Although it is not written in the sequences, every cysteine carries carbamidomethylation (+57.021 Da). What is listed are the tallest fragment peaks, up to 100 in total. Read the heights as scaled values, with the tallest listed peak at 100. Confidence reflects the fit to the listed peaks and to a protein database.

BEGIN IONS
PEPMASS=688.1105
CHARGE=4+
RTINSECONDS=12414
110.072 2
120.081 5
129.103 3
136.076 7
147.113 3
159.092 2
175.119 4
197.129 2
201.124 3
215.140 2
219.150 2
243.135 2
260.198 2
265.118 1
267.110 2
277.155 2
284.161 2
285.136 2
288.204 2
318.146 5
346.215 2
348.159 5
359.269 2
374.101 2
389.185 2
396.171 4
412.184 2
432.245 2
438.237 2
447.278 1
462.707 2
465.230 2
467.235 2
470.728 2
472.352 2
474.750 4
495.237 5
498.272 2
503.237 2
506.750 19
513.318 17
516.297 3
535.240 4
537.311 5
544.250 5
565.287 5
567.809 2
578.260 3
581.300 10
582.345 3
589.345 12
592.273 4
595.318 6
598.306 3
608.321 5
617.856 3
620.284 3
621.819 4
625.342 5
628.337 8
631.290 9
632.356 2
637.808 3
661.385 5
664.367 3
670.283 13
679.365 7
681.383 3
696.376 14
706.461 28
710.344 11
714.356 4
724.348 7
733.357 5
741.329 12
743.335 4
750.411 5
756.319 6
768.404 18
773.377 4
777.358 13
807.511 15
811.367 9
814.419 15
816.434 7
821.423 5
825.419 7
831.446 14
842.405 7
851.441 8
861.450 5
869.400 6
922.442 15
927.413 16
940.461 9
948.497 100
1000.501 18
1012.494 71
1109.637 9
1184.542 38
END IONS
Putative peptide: QHFVLAEDM(+15.99)LEVSGPCLTPHIVLK
Posterior probability: 99%
Modifications: oxidation on M9
Chemical formula: C123H197N31O36S2
Calculated monoisotopic mass: 2748.3979 Da
Intensity explained: 21%
Taxon: Toxoplasma gondii
Assignments: 706.461 y6; 922.442 b8-H2O; 807.511 y7; 696.376 b6; 589.345 y10²⁺; 940.461 b8; 679.365 b6-NH3; 825.419 b7; 608.321 b5-NH3; 120.081 immonium F; 625.342 b5; 544.250 b9²⁺; 495.237 b4-NH3; 592.273 b10-NH3²⁺; 396.171 b3-NH3; 535.240 b9-H2O²⁺; 147.113 y1; 617.856 y11²⁺; 129.103 y1-H2O; 359.269 y3; 260.198 y2; 470.728 b8²⁺; 110.072 immonium H; 472.352 y4

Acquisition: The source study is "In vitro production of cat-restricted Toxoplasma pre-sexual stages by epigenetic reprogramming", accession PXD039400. Organisms in this study: Homo sapiens and Toxoplasma gondii RH. Sample details: strain: RH AP2XII-1 mAID / AP2XI-2 mAID; material: infected human foreskin fibroblast cells; genotype: AP2XII-1 and AP2XI-2 conditional double knockdown (auxin-inducible degron); treatment: indole-3-acetic acid (AP2 depletion); time: 48 h; medium: DMEM with 10% fetal bovine serum. Digestion of the proteins employed trypsin. Spectra were acquired on Q Exactive HF.